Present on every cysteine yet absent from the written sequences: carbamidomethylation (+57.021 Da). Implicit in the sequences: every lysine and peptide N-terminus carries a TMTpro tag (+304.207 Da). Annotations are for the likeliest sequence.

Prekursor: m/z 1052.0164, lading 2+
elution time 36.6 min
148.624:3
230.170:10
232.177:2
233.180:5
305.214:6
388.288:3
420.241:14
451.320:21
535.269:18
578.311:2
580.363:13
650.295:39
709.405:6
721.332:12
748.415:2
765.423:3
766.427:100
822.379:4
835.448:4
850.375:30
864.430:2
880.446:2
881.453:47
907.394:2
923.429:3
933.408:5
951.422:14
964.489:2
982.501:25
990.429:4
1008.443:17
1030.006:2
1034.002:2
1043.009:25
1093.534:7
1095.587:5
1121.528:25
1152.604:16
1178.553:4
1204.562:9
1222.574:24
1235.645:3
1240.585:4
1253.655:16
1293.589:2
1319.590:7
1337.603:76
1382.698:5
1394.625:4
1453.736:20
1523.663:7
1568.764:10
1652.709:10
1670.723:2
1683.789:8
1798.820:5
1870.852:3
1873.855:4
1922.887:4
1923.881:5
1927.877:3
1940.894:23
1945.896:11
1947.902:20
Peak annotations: tag ion 305.214 | b1 420.241 | y1 451.320 | b2 535.269 | y2 580.363 | b3 650.295 | y3 709.405 | b4 721.332 | y4-H2O 748.415 | y4 766.427 | a5 822.379 | b5 850.375 | y5-NH3 864.430 | y5 881.453 | a6 923.429 | b6-H2O 933.408 | b6 951.422 | y6-H2O 964.489 | y6 982.501 | b7-H2O 990.429 | b7 1008.443 | parent-H2O++ 1043.009 | a8 1093.534 | y7 1095.587 | b8 1121.528 | y8 1152.604 | b9-H2O 1204.562 | b9 1222.574 | y9-H2O 1235.645 | y9 1253.655 | b10-H2O 1319.590 | b10 1337.603 | y10 1382.698 | b11 1394.625 | y11 1453.736 | b12 1523.663 | y12 1568.764 | b13 1652.709 | y13 1683.789
Peptide call: DDDAETGLTDGEEK
Certainty: 99%
Mods: only the fixed ones
Molecular formula: C74[13C]14H141N17[15N]4O37
Calculated monoisotopic mass: 2102.0148 Da
Mass error: +1.6 ppm
Matched intensity: 83%
Organism: Mus musculus
Order not fixed by the main ion series: none

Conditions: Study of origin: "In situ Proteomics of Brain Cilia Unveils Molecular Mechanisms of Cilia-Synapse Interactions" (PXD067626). The sample was sourced from Mus musculus. Sample details: extract: streptavidin-enriched biotinylated proteins; fraction: fraction 1. The proteins underwent trypsin digestion. These are HCD spectra.